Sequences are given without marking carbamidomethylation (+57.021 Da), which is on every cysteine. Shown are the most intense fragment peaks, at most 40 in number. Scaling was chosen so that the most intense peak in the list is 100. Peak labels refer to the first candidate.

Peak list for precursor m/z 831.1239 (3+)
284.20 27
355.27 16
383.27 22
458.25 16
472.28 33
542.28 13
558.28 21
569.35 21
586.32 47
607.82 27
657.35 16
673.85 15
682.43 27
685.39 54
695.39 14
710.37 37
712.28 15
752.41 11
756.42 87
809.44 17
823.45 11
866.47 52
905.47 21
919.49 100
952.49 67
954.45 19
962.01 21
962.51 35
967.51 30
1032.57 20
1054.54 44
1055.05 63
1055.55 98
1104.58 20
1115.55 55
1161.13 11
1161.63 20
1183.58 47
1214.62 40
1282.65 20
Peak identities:
284.20  b3
355.27  a4
383.27  b4
472.28  y4
569.35  b5
586.32  y5
673.85  b11++
682.43  b6
685.39  y6
756.42  y7
905.47  y15++
919.49  y8
962.01  y16++
962.51  y16++ iso1
1032.57  y9
1055.05  y17++
1055.55  y17++ iso1
1104.58  y18++
1161.13  y19++
1161.63  y19++ iso1
Sequences that fit:
#1 VALVWLDEYKELIYAVNPDIK 0.99
Modifications: none
Elemental formula: C119H183N25O33
Precursor error: +3.6 ppm
Explained intensity: 57%
Cleavages seen: 12 of 20
Observed mass: 2490.350 Da

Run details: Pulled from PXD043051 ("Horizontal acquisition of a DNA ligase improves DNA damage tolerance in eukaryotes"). The sample is from Adineta vaga. Sample details: material: whole animal soluble protein extract. The protein sample was treated with trypsin for digestion. Measured on timsTOF Pro.